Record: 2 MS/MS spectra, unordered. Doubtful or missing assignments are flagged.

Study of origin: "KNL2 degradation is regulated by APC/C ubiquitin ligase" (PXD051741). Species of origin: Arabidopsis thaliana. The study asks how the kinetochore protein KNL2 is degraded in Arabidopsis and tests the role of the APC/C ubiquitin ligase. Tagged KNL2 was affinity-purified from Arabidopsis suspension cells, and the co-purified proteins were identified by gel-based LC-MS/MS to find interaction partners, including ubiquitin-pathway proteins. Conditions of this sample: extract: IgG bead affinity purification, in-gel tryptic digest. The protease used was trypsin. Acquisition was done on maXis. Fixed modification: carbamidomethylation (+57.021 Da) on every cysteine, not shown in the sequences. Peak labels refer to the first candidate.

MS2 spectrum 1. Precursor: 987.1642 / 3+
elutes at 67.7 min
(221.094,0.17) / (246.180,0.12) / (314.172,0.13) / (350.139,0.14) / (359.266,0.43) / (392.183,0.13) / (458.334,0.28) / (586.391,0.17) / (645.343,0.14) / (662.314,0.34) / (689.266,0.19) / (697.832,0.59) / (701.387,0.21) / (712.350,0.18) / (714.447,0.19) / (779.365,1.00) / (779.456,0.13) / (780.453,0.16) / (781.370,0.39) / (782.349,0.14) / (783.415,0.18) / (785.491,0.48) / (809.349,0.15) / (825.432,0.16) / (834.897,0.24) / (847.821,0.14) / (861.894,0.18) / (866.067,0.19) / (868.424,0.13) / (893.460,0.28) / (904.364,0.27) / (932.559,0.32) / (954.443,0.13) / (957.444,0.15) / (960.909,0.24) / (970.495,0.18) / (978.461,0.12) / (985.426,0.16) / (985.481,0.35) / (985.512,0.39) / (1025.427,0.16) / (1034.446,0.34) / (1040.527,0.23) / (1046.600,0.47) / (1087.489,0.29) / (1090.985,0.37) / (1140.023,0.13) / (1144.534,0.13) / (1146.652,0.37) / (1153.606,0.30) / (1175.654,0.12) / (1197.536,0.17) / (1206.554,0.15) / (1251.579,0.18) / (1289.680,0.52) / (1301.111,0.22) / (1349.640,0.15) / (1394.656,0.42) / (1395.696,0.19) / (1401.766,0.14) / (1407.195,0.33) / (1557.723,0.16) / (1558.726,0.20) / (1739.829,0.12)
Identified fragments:
mz,ion
246.180,y2
359.266,y3
458.334,y4
586.391,y5
714.447,y6
785.491,y7
932.559,y8
1046.600,y9
1175.654,y10
1289.680,y11
645.343,y11^2+
783.415,y13^2+
662.314,b13^2+
1394.656,b14
697.832,b14^2+
1557.723,b15
779.365,b15^2+
957.444,b18^2+
1251.579,b23^2+
1301.111,b24^2+
1407.195,b26^2+
314.172,internal LEA
1558.726,b15 isotope
Sequence: DDINSAHSLGLEAAYINQ[Deamidated]NFAQQVLVK [favoured] / DDINSAHSLGLEAAYIN[Deamidated]QNFAQQVLVK [outside chance]
Positional isomers that this scan does not fully resolve.

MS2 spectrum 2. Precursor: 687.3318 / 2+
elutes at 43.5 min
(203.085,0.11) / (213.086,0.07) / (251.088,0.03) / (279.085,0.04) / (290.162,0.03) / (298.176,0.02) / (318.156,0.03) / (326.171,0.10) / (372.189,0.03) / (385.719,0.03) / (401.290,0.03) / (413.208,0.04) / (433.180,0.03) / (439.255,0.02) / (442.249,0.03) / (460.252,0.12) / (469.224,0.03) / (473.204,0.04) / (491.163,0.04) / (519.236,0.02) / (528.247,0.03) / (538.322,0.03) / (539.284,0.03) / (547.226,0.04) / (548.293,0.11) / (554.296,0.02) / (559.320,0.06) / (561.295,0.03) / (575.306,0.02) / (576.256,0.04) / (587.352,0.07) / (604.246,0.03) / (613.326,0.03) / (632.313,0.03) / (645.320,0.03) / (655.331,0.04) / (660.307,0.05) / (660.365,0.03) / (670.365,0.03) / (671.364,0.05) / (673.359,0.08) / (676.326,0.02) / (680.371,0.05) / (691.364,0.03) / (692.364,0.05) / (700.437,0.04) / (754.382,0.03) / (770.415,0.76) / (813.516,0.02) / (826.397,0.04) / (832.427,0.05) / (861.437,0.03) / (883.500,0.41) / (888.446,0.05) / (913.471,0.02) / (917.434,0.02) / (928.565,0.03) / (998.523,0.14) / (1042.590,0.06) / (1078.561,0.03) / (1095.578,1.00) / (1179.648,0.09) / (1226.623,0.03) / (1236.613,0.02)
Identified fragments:
mz,ion
460.252,y4
559.320,y5
673.359,y6
770.415,y7
883.500,y8
442.249,y8^2+
998.523,y9
1095.578,y10
548.293,y10^2+
1226.623,y11
279.085,b2
491.163,b4
604.246,b5
1078.561,y10-NH3
539.284,y10-H2O^2+
251.088,a2
576.256,a5
655.331,p-CH4SO^2+
213.086,internal PD
326.171,internal PDL
Sequence: M[Oxidation]MPDLPNVGVER [favoured] / MM[Oxidation]PDLPNVGVER [outside chance]
Positional isomers that this scan does not fully resolve.